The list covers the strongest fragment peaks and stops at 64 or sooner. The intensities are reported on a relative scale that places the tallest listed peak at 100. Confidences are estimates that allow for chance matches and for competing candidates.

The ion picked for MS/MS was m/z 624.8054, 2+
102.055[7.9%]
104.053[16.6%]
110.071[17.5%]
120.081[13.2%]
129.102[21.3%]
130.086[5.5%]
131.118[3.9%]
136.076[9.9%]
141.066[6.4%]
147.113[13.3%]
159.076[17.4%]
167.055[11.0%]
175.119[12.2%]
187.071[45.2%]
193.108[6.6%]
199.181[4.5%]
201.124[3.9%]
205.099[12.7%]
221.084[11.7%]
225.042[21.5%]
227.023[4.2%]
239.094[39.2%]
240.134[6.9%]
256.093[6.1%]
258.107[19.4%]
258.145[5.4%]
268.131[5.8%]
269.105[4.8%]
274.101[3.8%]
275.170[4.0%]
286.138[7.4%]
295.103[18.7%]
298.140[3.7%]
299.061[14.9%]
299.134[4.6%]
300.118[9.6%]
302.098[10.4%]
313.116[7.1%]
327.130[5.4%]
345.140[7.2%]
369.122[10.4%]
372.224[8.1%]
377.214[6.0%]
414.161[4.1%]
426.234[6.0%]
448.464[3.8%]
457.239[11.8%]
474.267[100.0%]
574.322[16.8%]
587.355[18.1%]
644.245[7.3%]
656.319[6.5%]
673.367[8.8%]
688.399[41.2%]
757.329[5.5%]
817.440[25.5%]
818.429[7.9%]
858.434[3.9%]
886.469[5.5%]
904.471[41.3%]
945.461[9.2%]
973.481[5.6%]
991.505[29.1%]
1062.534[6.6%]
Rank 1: ADASSETIPTTR
Confidence in the match: confident
PTMs: none
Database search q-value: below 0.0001
Order taken from the database: A1-D2
Identified fragments:
102.055[7.9%] "imm E"
104.053[16.6%] "?"
110.071[17.5%] "?"
120.081[13.2%] "?"
129.102[21.3%] "?"
130.086[5.5%] "?"
131.118[3.9%] "?"
136.076[9.9%] "?"
141.066[6.4%] "?"
147.113[13.3%] "?"
159.076[17.4%] "a2"
167.055[11.0%] "?"
175.119[12.2%] "y1"
187.071[45.2%] "b2"
193.108[6.6%] "?"
199.181[4.5%] "?"
201.124[3.9%] "?"
205.099[12.7%] "?"
221.084[11.7%] "?"
225.042[21.5%] "?"
227.023[4.2%] "?"
239.094[39.2%] "?"
240.134[6.9%] "?"
256.093[6.1%] "int(DAS-H2O)"
258.107[19.4%] "b3"
258.145[5.4%] "?"
268.131[5.8%] "?"
269.105[4.8%] "?"
274.101[3.8%] "int(DAS)"
275.170[4.0%] "?"
286.138[7.4%] "?"
295.103[18.7%] "?"
298.140[3.7%] "?"
299.061[14.9%] "?"
299.134[4.6%] "?"
300.118[9.6%] "?"
302.098[10.4%] "?"
313.116[7.1%] "?"
327.130[5.4%] "b4-H2O"
345.140[7.2%] "b4"
369.122[10.4%] "?"
372.224[8.1%] "?"
377.214[6.0%] "y3"
414.161[4.1%] "b5-H2O"
426.234[6.0%] "?"
448.464[3.8%] "?"
457.239[11.8%] "y4-NH3"
474.267[100.0%] "y4"
574.322[16.8%] "?"
587.355[18.1%] "y5"
644.245[7.3%] "b7-H2O"
656.319[6.5%] "?"
673.367[8.8%] "?"
688.399[41.2%] "y6"
757.329[5.5%] "b8-H2O"
817.440[25.5%] "y7"
818.429[7.9%] "?"
858.434[3.9%] "?"
886.469[5.5%] "y8-H2O"
904.471[41.3%] "y8"
945.461[9.2%] "?"
973.481[5.6%] "?"
991.505[29.1%] "y9"
1062.534[6.6%] "y10"

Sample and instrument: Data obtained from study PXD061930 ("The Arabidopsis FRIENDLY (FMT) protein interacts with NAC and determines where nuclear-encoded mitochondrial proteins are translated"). The analysed material came from Arabidopsis thaliana. Experimental condition: material: seedlings; time: 8 days growth, 6 h biotin labelling; medium: liquid medium; extract: streptavidin-purified biotinylated proteins, on-bead trypsin digest. The digesting enzyme was trypsin. The data come from Q Exactive Plus.